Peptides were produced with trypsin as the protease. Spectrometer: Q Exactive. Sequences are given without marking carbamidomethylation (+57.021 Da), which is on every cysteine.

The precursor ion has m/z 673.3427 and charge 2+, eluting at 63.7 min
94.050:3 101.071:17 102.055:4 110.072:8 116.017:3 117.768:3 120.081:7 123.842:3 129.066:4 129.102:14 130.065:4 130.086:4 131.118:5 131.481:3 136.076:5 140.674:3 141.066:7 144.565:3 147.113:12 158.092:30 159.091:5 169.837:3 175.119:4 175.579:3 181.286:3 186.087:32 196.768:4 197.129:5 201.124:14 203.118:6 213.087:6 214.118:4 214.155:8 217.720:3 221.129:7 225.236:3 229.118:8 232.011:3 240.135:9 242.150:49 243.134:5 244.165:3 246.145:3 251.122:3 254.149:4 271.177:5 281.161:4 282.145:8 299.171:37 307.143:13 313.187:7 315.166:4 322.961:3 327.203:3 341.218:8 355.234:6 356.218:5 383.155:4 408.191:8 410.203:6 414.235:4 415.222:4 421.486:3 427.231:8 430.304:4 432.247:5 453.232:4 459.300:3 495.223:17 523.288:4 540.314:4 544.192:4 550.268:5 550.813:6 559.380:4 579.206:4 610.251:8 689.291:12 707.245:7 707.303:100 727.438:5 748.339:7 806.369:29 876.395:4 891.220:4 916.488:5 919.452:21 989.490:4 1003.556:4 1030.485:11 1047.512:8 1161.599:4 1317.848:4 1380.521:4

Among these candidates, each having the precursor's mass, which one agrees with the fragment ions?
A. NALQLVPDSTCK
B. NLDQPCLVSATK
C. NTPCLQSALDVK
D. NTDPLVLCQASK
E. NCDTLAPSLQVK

A, i.e. NALQLVPDSTCK.

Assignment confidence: 0.99
Identified fragments: y1 = 147.113, y2 = 307.143, y3 = 408.191, y4 = 495.223, y5 = 610.251, y6 = 707.303, y7 = 806.369, y8 = 919.452, y9 = 1047.512, b2 = 186.087, b3 = 299.171, b4 = 427.231, b5 = 540.314, y1-H2O = 129.102, y1-NH3 = 130.086, y6-H2O = 689.291, y9-NH3 = 1030.485, b3-H2O = 281.161, b3-NH3 = 282.145, b4-NH3 = 410.203, b5-NH3 = 523.288, a2 = 158.092, a3 = 271.177, int. VP = 197.129, int. PD = 213.087, int. LQ-CO = 214.155, int. LQ = 242.150, int. ALQ = 313.187, int. QLV = 341.218, int. LQL = 355.234, immonium Q = 101.071